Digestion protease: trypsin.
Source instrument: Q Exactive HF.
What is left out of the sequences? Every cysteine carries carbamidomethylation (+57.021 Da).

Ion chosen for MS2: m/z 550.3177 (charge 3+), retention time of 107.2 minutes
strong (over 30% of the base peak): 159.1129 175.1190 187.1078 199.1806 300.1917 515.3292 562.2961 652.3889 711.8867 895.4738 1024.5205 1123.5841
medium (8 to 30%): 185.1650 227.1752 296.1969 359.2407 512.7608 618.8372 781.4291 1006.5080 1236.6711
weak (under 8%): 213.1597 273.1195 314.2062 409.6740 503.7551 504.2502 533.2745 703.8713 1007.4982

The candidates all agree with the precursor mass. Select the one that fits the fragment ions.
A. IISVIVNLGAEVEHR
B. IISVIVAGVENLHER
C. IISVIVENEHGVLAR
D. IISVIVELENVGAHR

C; IISVIVENEHGVLAR.

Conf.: high, 99%
Interpreted peaks: 159.1129 SV-CO internal; 175.1190 y1+; 185.1650 VI-CO internal; 187.1078 SV internal; 199.1806 a2+; 213.1597 VI internal; 227.1752 b2+; 296.1969 b3-H2O+; 300.1917 ISV internal; 314.2062 b3+; 359.2407 y3+; 503.7551 y9-H2O++; 504.2502 y9-NH3++; 512.7608 y9++; 515.3292 y5+; 562.2961 y10++; 618.8372 y11++; 652.3889 y6+; 711.8867 y13++; 781.4291 y7+; 895.4738 y8+; 1006.5080 y9-H2O+; 1007.4982 y9-NH3+; 1024.5205 y9+; 1123.5841 y10+; 1236.6711 y11+